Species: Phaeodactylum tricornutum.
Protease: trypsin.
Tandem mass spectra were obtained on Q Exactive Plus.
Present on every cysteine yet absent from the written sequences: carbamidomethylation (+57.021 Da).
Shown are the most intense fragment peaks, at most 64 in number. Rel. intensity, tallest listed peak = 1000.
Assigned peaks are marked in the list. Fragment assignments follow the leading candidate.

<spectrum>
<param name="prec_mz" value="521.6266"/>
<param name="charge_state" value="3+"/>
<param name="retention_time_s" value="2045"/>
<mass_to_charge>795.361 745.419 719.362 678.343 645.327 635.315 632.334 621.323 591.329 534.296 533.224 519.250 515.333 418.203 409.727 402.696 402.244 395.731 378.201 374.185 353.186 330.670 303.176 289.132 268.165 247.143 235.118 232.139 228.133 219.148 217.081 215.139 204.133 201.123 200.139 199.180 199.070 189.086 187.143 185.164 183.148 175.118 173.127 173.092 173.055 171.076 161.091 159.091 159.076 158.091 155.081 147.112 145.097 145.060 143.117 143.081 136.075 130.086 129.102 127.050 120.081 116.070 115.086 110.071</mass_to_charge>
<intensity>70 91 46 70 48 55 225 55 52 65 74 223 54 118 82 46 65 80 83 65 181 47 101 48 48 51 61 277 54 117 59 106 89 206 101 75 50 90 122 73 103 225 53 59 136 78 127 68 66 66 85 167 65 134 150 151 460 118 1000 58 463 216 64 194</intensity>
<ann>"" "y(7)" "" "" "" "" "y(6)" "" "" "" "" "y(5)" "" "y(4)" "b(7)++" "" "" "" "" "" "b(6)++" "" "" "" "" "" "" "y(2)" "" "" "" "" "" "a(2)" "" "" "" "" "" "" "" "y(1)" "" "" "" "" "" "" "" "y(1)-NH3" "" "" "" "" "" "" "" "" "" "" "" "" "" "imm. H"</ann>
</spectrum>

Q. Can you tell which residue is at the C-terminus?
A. Arginine [R].

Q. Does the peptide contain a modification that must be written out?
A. No, none.

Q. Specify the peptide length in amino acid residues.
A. 14 residues.

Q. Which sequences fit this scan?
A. DLKPHNLLITADGR
Assignment confidence: 0.99
Alternative assignments: none found

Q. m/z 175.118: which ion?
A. Identity of m/z 175.118: y(1) - the last residue (R), charge 1+.